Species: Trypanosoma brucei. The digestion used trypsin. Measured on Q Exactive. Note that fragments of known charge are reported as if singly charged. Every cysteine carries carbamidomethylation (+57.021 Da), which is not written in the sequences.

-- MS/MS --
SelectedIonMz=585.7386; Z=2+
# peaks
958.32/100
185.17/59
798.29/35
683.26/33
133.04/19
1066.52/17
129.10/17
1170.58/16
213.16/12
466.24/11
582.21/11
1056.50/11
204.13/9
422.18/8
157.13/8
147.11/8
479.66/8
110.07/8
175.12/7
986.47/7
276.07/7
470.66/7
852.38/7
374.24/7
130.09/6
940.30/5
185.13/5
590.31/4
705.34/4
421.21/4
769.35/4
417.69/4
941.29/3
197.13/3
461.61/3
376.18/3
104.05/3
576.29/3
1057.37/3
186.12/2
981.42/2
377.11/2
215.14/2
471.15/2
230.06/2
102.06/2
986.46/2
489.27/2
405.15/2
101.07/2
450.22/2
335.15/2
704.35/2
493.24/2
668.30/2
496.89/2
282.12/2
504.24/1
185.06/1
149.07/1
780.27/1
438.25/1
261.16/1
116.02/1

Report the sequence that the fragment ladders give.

The uncharged mass of the precursor at m/z 585.7386 (2+) is 1169.463 Da.

In the y series, reading runs from the C-terminus and begins at water plus a proton (19.018):
y1 175.12: +156.10 = R
y2 335.15: +160.03 = C(+57.02)
y3 422.18: +87.03 = S
y4 582.21: +160.03 = C(+57.02)
y5 683.26: +101.05 = T
y6 798.29: +115.03 = D
y7 958.32: +160.03 = C(+57.02)
Remaining mass between the last y ion and MH+: 212.15 = a gap that could be L/I + V

Result: (212.15 Da)CDTCSCR, incomplete where a mass is shown.

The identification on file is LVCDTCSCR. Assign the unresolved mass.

LV accounts for the 212.15 gap (calc. 212.152).
Calculated mass 1169.463 Da; observed 1169.463 Da.

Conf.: 99%
Annotated peaks: 133.04 imm(C(cam)), 175.12 y1, 185.17 a2, 213.16 b2, 276.07 int CD, 335.15 y2, 377.11 int CDT, 405.15 y3-NH3, 422.18 y3, 470.66 y7-H2O^2+, 471.15 y7-NH3^2+, 479.66 y7^2+, 582.21 y4, 683.26 y5, 780.27 y6-H2O, 798.29 y6, 940.30 y7-H2O, 941.29 y7-NH3, 958.32 y7